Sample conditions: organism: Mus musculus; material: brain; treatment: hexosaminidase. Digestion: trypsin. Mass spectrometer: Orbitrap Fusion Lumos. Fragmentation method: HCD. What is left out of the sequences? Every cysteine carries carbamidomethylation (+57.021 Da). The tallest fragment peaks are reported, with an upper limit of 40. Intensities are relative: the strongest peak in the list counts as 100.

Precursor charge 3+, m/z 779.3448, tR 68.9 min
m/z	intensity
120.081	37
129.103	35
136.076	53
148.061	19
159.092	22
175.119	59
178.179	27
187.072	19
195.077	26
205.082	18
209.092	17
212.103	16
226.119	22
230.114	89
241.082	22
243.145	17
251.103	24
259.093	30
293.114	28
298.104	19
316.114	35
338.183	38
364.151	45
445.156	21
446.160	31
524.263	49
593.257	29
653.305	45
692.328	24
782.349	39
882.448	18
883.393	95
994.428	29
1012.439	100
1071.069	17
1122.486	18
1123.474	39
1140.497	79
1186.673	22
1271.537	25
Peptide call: TQYEAVATSNMQETEEWYR
P(correct): 0.99
Elemental formula: C100H146N26O37S; Monoisotopic mass: 2335.0063 Da; Backbone bonds with an ion: 12 of 18; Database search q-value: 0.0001; Protein match: Glial fibrillary acidic protein (Gfap, P03995); Species: Mus musculus; Order not shown by the fragments: T1-Q2, Y3-A5, A7-N10
Peaks accounted for: {"imm Y": 136.076, "imm W": 159.092, "y(1)": 175.119, "b(2)-H2O": 212.103, "b(2)": 230.114, "int. EE-H2O": 241.082, "int. EE": 259.093, "int. YE": 293.114, "y(2)": 338.183, "int. YEA": 364.151, "y(3)": 524.263, "b(5)": 593.257, "y(4)": 653.305, "b(6)": 692.328, "y(5)": 782.349, "y(6)": 883.393, "y(7)-H2O": 994.428, "y(7)": 1012.439, "y(8)-H2O": 1122.486, "y(8)-NH3": 1123.474, "y(8)": 1140.497, "y(9)": 1271.537}